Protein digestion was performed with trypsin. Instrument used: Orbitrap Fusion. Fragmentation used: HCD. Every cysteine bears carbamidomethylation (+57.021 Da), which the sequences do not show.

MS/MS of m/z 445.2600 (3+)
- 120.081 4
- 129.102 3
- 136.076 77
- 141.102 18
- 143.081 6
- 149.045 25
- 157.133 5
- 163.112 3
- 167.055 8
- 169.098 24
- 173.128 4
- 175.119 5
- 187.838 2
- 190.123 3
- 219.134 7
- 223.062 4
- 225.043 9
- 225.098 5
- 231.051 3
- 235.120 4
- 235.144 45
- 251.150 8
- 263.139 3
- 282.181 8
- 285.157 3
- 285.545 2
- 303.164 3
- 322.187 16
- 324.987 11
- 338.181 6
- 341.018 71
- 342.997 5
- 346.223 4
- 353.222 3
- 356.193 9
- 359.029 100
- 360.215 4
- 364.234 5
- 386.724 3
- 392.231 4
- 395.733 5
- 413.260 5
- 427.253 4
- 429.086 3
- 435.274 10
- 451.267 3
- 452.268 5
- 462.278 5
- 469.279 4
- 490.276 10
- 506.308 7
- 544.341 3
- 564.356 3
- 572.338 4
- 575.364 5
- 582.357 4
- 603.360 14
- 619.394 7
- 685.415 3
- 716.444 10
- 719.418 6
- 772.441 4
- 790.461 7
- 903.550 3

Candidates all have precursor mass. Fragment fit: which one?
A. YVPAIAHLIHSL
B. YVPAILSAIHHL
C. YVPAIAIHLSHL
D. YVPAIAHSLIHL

Option A: YVPAIAHLIHSL.

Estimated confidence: high
Peaks accounted for: 136.076 [Y immonium], 219.134 [y(2)], 235.144 [y(4)²⁺], 263.139 [b(2)], 282.181 [PAI internal], 322.187 [IAH internal], 338.181 [y(3)-H2O], 353.222 [PAIA internal], 356.193 [y(3)], 360.215 [y(6)²⁺], 364.234 [HLI internal], 386.724 [y(7)-H2O²⁺], 395.733 [y(7)²⁺], 435.274 [IAHL internal], 451.267 [y(4)-H2O], 452.268 [y(8)²⁺], 469.279 [y(4)], 490.276 [PAIAH internal], 564.356 [y(5)-H2O], 582.357 [y(5)], 603.360 [PAIAHL internal], 719.418 [y(6)], 772.441 [y(7)-H2O], 790.461 [y(7)], 903.550 [y(8)]